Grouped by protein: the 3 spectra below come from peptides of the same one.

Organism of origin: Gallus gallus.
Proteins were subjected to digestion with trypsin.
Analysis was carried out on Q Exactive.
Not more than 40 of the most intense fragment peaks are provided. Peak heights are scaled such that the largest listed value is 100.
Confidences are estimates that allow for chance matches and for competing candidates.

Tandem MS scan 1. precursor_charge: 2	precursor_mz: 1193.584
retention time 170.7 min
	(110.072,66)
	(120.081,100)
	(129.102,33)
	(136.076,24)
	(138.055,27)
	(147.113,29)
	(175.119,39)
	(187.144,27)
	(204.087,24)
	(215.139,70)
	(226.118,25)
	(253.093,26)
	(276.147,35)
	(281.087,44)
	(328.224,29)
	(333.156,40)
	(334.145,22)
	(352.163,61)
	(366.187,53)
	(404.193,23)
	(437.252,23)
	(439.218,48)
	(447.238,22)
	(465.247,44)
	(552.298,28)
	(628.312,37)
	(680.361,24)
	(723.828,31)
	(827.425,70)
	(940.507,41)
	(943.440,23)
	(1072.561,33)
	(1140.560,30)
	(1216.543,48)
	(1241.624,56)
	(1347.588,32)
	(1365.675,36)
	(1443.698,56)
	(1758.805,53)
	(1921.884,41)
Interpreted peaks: {"immonium H": 110.072, "immonium F": 120.081, "y1-H2O": 129.102, "immonium Y": 136.076, "y1": 147.113, "int(N(+0.98)H)": 253.093, "b3-H2O": 334.145, "b3": 352.163, "a4": 437.252, "y3": 439.218, "b4-H2O": 447.238, "b4": 465.247, "y4": 552.298, "b5": 628.312, "y5": 680.361, "b13++": 723.828, "y6": 827.425, "y7": 940.507, "b8": 943.440, "b11": 1216.543, "b12": 1347.588, "y12": 1443.698}
Interpretation: VN(+0.98)HLYSDLSDAMVIFQLYEK
Estimated probability: 95%

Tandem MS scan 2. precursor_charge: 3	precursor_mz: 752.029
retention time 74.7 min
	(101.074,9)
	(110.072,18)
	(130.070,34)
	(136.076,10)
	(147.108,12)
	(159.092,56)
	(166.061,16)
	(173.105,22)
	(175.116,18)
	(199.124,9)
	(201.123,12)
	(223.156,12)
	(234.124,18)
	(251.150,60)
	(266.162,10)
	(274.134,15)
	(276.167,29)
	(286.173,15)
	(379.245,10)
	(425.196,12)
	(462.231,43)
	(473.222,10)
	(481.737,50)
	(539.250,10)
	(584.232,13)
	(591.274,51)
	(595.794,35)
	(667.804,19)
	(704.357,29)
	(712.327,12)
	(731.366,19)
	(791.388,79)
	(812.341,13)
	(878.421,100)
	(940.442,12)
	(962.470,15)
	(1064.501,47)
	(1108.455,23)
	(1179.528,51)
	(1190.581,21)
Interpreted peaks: {"immonium H": 110.072, "immonium W": 159.092, "int(SI)": 201.123, "a2": 223.156, "b2": 251.150, "int(HK)": 266.162, "y2": 276.167, "b3": 379.245, "y4": 462.231, "b8-NH3++": 473.222, "b8++": 481.737, "int(PENQD)": 584.232, "y5": 591.274, "b10++": 595.794, "y6": 704.357, "y7": 791.388, "y8": 878.421, "b8": 962.470, "y9": 1064.501, "y10": 1179.528, "b10": 1190.581}
Interpretation: LHKPENQDIDWSSIEGETR
Estimated probability: 99%

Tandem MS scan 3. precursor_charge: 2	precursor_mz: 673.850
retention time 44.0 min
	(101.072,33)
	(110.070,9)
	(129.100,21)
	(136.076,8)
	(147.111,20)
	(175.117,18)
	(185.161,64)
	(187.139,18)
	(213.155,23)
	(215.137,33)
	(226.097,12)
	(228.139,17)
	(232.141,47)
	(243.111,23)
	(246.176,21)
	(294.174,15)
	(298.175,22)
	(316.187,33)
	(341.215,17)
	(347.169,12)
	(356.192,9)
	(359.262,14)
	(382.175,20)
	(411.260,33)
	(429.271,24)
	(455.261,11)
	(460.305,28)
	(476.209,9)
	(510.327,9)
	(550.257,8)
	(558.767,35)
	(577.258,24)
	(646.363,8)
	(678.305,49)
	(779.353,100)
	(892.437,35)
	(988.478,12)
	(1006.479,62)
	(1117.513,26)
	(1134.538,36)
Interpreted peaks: {"immonium Q": 101.072, "y1": 175.117, "y2": 232.141, "int(QN)": 243.111, "int(LTT-H2O)": 298.175, "int(LTT)": 316.187, "b3": 341.215, "y3": 347.169, "int(QNL)": 356.192, "b4": 455.261, "y4": 476.209, "y10-H2O++": 558.767, "y5": 577.258, "y6": 678.305, "y7": 779.353, "y8": 892.437, "y9-H2O": 988.478, "y9": 1006.479, "y10-NH3": 1117.513, "y10": 1134.538}
Interpretation: LVQNLTTTEDGR
Estimated probability: 99%

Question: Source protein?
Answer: Lymphocyte cytosolic protein 1 (LCP1, A0A8V0XLM7).

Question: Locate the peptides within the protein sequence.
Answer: LVQNLTTTEDGR (93-104), LHKPENQDIDWSSIEGETR (413-431), VNHLYSDLSDAMVIFQLYEK (449-468).

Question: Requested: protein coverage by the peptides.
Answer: 51 of the 663 residues, or 8%.